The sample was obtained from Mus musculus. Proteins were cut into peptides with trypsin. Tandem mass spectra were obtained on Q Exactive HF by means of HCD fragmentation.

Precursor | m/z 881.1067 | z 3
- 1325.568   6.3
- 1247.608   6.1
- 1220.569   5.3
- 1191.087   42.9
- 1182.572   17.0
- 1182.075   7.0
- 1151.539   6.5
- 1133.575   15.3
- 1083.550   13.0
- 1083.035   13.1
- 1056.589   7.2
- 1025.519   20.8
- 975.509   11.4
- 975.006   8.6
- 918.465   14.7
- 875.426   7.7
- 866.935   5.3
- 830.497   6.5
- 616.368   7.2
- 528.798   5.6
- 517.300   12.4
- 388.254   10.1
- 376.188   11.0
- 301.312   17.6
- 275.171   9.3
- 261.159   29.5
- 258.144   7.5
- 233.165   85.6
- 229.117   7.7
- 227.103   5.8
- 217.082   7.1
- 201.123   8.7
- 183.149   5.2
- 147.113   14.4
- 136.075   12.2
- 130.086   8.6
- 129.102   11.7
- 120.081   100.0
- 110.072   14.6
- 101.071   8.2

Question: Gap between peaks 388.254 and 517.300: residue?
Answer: With a residue mass of 129.043, glutamate (E) matches the gap of 129.046.

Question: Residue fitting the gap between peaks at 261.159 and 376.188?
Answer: The match is aspartate (D): gap 115.029, residue mass 115.027.

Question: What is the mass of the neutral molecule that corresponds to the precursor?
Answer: It comes to 2640.298 Da, via (m/z − 1.00728) × 3.

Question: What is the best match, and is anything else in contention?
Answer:
1) FLDTDTICYRVEEPETLVELQK (99%)

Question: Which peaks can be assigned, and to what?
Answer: 101.071 Q immonium, 120.081 F immonium, 129.102 y1-H2O, 130.086 y1-NH3, 136.075 Y immonium, 147.113 y1, 201.123 internal-LD-CO, 217.082 internal-DT, 227.103 internal-EP, 229.117 internal-LD, 233.165 a2, 258.144 y2-NH3, 261.159 b2, 275.171 y2, 376.188 b3, 388.254 y3, 517.300 y4, 528.798 y9^2, 616.368 y5, 830.497 y7, 875.426 parent-NH3^3, 918.465 y15^2, 975.006 y16^2, 975.509 y16^2+i, 1025.519 y17^2, 1056.589 y9, 1083.035 y18^2, 1133.575 y19^2, 1182.075 y20-H2O^2, 1182.572 y20-NH3^2, 1191.087 y20^2, 1247.608 y21^2

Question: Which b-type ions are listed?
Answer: b2 and b3.

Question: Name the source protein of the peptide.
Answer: ATP synthase mitochondrial F1 complex assembly factor 2 (Atpaf2, Q91YY4), residues 134 to 155.

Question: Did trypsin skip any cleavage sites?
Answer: 1, on the C-terminal side of R10.